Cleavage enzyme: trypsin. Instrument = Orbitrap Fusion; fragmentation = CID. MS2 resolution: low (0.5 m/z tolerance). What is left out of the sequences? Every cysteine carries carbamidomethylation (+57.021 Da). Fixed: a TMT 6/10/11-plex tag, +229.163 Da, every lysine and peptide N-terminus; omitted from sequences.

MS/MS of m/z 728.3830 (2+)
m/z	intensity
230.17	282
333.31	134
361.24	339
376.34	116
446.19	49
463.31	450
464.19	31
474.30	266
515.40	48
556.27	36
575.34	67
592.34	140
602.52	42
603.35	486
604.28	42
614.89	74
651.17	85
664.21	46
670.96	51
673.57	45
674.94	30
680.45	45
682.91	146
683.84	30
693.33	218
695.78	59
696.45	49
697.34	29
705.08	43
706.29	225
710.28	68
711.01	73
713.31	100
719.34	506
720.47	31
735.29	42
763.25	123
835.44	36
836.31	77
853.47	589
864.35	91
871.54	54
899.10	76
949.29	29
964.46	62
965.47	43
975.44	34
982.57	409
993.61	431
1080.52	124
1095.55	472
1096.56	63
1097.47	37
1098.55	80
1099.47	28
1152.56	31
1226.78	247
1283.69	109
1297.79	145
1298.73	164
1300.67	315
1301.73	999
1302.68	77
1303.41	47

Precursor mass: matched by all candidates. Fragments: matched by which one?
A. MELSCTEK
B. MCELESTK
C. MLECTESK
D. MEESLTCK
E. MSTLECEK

C. The b and y ions that match come to 6 for A, 6 for B, 14 for C, 5 for D and 4 for E.

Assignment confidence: 99%
Ions assigned: {"y5": 853.47, "parent-H2O++": 719.34, "b3": 603.35, "y7": 1095.55, "y2": 463.31, "b6": 993.61, "y6": 982.57, "b1": 361.24, "b2": 474.30, "y4": 693.33, "y3": 592.34, "a1": 333.31, "b7": 1080.52, "b4": 763.25, "y1": 376.34, "b5": 864.35, "y7 13C": 1096.56, "y6-H2O": 964.46, "b3 13C": 604.28, "y5-H2O": 835.44, "b6-H2O": 975.44, "y2 13C": 464.19}